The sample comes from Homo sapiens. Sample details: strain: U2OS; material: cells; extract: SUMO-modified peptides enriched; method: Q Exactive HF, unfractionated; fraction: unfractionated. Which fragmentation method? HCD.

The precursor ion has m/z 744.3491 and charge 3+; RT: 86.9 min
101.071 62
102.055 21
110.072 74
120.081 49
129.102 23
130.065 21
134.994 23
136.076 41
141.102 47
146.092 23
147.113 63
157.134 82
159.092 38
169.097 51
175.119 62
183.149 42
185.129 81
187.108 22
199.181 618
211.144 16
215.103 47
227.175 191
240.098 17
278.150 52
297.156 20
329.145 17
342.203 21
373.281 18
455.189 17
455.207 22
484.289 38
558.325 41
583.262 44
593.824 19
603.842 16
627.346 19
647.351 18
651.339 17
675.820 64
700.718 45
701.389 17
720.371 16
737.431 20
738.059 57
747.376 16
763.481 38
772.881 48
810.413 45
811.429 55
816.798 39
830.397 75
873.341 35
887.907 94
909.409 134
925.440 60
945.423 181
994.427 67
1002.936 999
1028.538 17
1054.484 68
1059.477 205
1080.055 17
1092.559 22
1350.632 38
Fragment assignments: 147.113: y1 +K, 373.281: y3 +LI, 593.824: y10++, 651.339: y11++ +D, 772.881: y13++ +NE, 830.397: y14++ +D, 887.907: y15++ +D, 945.423: y16++ +D, 1002.936: y17++ +D, 1059.477: y18++ +L, 227.175: b2 +LL, 342.203: b3 +D, 129.102: y1-H2O, 994.427: y17-NH3++, 199.181: a2, 101.071: Q immonium, 102.055: E immonium
Peptide candidates:
1. LLDDDDNEDRGDDQLELIK, secure, 99%
Elemental formula: C91H147N25O40
Monoisotopic mass: 2230.0237 Da
Precursor error: +0.8 ppm
Share of listed intensity explained: 60%
Cleavages seen: 10 of 18
Protein match: Heterogeneous nuclear ribonucleoproteins C1/C2 (HNRNPC, P07910)
Location: 266-284
Species: Homo sapiens
Observed mass: 2230.025 Da